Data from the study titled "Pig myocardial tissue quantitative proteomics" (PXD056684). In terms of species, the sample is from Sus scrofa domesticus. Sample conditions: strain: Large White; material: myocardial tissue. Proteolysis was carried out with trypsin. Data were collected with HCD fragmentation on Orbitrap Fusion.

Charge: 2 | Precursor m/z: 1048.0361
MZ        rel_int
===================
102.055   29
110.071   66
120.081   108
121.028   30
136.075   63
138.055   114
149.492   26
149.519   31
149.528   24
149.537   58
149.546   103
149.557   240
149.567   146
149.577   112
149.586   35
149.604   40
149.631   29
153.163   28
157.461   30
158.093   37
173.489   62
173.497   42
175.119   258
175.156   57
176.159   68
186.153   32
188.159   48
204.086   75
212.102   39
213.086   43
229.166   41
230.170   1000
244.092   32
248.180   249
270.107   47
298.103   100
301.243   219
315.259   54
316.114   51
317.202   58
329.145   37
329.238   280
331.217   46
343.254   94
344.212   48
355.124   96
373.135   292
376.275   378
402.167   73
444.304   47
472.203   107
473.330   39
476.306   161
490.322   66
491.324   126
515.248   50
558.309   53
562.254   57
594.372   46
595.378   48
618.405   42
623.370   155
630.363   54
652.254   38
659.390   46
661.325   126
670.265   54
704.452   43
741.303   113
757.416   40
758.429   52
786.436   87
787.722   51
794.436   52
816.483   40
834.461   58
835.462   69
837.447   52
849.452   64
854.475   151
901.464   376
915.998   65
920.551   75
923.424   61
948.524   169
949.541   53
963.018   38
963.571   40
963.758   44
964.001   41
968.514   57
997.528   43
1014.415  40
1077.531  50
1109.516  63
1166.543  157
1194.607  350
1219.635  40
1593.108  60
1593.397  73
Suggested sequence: (tmt)-VFFYDPENPPGSEVLR
Probability: 0.99
Matched intensity: 37%; Cleavages seen: 9 of 15; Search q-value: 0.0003; Observed mass: 2094.058 Da; Residues whose order the peaks leave open: P6-E7, P10-L15
Assignments:
immonium E 102.06
immonium F 120.08
immonium Y 136.08
y1-NH3 158.09
y1 175.12
whole tag 230.17
a1 301.24
b1 329.24
b2 476.31
a3 595.38
b3 623.37
y7 757.42
b4 786.44
y8-NH3 837.45
y8 854.48
b5 901.46
y9 968.51
y11 1194.61